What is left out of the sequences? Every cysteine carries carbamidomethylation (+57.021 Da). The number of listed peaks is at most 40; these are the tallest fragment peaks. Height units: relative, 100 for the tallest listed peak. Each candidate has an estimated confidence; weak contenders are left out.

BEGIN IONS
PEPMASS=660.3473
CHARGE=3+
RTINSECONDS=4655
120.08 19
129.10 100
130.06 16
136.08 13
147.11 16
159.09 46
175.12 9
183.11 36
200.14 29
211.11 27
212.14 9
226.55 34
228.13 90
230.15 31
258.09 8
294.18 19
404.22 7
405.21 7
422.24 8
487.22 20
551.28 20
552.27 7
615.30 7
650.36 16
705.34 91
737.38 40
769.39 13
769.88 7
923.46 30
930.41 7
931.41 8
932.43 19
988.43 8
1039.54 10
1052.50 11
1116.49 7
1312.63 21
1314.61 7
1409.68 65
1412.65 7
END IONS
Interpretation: LNLTKPPYEWSVEQFK (near certain, 99%)
Formula: C94H139N21O26 | Mass error: +0.0 ppm | Bonds covered: 11 of 15 | Protein's organism: Fervidobacterium pennivorans
Assigned peaks: y1 147.11; y2 294.18; y3 422.24; y4 551.28; y6 737.38; y7 923.46; y8 1052.50; y10 1312.63; y11 1409.68; y11^2 705.34; y12^2 769.39; b2 228.13; y1-18 129.10; y3-17 405.21; b2-17 211.11; b9-17 1039.54; a2 200.14; int. TK-18 212.14; int. TK 230.15; int. PPYE 487.22; immonium F 120.08; immonium Y 136.08; immonium W 159.09

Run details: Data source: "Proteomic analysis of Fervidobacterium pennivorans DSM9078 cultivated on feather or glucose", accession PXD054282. The sample under study is from Fervidobacterium pennivorans DSM 9078. Sample details: strain: DSM 9078; genome: CP003260. The protease used was trypsin. Run on Orbitrap Exploris 480.